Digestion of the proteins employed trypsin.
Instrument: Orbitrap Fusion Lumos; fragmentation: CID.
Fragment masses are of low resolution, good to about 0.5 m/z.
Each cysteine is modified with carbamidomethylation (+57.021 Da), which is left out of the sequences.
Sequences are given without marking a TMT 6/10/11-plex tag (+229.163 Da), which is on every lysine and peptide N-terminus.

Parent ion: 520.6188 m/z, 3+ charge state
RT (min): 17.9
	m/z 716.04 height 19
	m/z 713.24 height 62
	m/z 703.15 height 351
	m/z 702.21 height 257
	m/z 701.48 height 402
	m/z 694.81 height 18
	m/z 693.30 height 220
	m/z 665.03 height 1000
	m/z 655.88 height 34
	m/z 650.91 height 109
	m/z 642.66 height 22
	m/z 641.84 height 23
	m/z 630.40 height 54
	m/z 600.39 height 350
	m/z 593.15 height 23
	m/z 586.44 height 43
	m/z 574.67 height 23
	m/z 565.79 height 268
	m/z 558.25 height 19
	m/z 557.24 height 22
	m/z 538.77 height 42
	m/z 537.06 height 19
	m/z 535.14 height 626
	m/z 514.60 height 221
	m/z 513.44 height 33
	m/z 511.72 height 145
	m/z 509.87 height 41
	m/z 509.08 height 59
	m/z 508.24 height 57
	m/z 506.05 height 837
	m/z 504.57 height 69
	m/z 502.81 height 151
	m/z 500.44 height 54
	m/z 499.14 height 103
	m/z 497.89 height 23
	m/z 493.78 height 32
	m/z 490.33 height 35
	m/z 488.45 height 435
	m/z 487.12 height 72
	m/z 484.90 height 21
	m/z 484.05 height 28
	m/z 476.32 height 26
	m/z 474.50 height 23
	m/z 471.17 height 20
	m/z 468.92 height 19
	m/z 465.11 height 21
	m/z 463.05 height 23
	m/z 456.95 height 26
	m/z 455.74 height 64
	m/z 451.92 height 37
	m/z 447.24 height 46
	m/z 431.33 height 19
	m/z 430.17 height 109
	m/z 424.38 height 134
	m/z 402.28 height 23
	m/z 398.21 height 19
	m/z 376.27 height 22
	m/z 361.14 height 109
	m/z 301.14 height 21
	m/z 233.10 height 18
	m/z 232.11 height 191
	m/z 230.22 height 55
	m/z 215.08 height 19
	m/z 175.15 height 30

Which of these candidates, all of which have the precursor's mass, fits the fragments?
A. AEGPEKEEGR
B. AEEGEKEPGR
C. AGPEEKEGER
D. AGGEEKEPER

Best fit: A

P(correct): 0.99
Fragment matches:
ion	m/z
y1	175.15
y2	232.11
b1	301.14
y3	361.14
a2	402.28
y5^2+	424.38
b2	430.17
b2 isotope	431.33
b3	487.12
y6^2+	488.45
prec-H2O^3+	514.60
y8^2+	565.79
b7^2+	600.39
y9^2+	630.40
b8^2+	665.03
b9^2+	693.30
b5	713.24